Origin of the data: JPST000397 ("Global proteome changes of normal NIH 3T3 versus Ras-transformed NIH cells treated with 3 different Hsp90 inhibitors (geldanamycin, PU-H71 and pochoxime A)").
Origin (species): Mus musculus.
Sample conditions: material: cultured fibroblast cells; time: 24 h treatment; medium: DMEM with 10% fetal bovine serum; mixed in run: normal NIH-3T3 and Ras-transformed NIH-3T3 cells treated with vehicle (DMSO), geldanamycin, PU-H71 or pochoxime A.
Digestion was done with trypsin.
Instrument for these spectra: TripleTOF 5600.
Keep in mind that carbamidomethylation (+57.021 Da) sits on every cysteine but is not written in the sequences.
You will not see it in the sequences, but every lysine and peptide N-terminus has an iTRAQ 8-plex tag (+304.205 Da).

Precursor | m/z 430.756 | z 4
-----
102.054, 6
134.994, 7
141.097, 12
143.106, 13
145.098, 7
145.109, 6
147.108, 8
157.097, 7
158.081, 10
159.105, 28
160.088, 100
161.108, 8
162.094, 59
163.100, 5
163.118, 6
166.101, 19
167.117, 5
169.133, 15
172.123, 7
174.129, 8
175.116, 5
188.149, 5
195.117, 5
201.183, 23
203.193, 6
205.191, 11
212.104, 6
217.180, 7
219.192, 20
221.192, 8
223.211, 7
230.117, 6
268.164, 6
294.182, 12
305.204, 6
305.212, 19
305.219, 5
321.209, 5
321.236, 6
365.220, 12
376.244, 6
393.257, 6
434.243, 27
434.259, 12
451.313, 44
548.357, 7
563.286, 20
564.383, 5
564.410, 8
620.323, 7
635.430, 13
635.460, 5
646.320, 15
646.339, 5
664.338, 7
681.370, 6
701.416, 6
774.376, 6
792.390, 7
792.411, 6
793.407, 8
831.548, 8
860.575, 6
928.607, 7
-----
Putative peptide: EETQPPVALK
Match probability: 0.90
Molecular formula: C63[13C]14H130N18[15N]2O23 | Calculated monoisotopic mass: 1719.0028 Da | Matched intensity: 21% | Cleavages seen: 8 of 9 | Protein match: SERPINE1 mRNA-binding protein 1 (Serbp1, Q9CY58) | Protein's organism: Mus musculus
Annotated peaks:
mz,ion
451.313,y1 +K
564.410,y2 +L
635.430,y3 +A
831.548,y5 +PV
928.607,y6 +P
434.259,b1 +E
563.286,b2 +E
664.338,b3 +T
792.411,b4 +Q
646.339,b3-H2O
774.376,b4-H2O
102.054,immonium E
305.212,whole tag